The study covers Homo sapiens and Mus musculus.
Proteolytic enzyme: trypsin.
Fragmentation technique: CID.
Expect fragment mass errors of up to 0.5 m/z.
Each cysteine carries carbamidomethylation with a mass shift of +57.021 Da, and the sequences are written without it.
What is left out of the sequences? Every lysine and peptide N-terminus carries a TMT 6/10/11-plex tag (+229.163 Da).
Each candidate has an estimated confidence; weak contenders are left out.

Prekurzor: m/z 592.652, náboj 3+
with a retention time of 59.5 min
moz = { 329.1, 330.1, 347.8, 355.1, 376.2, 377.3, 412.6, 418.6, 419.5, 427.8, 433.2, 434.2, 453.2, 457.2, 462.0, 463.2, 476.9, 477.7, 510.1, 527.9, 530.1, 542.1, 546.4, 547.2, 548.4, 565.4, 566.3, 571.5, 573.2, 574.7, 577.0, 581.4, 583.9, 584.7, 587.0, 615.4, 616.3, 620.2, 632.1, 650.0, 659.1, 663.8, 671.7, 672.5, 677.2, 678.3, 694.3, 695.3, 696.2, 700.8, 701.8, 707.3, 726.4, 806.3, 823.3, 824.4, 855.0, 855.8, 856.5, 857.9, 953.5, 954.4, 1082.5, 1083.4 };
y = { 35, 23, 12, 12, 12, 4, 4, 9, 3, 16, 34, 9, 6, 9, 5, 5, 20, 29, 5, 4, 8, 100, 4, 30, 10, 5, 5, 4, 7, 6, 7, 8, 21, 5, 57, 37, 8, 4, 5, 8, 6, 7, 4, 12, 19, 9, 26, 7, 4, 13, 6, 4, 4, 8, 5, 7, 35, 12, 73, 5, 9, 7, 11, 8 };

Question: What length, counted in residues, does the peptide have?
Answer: The peptide is 12 residues long.

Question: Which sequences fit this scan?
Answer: GAVYSM[Oxidation]VEFNGK
Est. probability: 0.99
Could also be: none close

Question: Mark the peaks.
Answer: 347.8: y(4)^2+, 376.2: y(1), 377.3: y(1) isotope, 418.6: b(6)-H2O^2+, 427.8: b(6)^2+, 433.2: y(2), 434.2: y(2) isotope, 457.2: b(3), 477.7: b(7)^2+, 542.1: b(8)^2+, 547.2: y(3), 548.4: y(3) isotope, 615.4: b(9)^2+, 672.5: b(10)^2+, 694.3: y(4), 695.3: y(4) isotope, 700.8: b(11)^2+ or y(10)-H2O^2+, 707.3: b(5), 806.3: y(5)-NH3, 823.3: y(5), 953.5: b(7), 1082.5: b(8), 1083.4: b(8) isotope

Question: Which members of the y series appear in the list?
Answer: y1, y2, y3, y4 and y5.

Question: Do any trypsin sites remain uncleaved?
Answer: None were missed.

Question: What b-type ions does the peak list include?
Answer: b3, b5, b6, b7, b8, b9 and b10.

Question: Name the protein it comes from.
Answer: DNA damage-binding protein 1 (DDB1, Q16531, Homo sapiens), residues 868 to 879; it is shared, with other genes numbering 1.